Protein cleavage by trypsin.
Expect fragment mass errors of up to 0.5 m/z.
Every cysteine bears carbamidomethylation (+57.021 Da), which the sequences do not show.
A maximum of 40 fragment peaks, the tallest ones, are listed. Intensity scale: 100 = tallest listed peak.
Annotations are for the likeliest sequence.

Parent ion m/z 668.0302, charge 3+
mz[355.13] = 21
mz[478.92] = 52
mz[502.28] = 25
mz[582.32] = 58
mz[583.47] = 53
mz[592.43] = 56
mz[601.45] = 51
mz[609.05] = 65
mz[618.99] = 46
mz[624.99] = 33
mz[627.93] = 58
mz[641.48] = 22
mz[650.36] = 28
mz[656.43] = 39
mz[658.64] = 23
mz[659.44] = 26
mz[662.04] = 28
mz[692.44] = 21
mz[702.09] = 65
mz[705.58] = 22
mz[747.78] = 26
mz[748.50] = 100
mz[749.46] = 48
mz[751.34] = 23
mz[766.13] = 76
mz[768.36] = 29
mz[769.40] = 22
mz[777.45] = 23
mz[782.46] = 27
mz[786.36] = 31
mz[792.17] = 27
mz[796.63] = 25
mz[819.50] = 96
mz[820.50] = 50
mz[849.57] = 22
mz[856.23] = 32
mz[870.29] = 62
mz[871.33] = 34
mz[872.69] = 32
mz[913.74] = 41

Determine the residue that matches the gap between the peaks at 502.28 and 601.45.
The residue matching the gap of 99.17 is valine (V), residue mass 99.07.

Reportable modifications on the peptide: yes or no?
No, none.

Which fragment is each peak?
y4 at 502.28; y5 +V at 601.45; y6 +F at 748.50; y7 +A at 819.50; y8++ +H at 478.92; y10++ +IF at 609.05; y12++ +AD at 702.09; y13++ +K at 766.13; y15++ +NV at 872.69; b7 at 786.36; b10++ +IFH at 592.43; b11++ +A at 627.93; b13++ +FV at 751.34; b3-H2O at 355.13; b7-H2O at 768.36; b12-H2O++ at 692.44; y15+++ or b5-H2O at 582.32; precursor-H2O+++ at 662.04; y6 iso1 at 749.46; y7 iso1 at 820.50

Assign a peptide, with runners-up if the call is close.
EENVKADIFHAFVTLLR
Confidence: 0.99
Competing matches: none

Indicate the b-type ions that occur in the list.
b7, b10, b11 and b13.

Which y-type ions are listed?
y4, y5, y6, y7, y8, y10, y12, y13 and y15.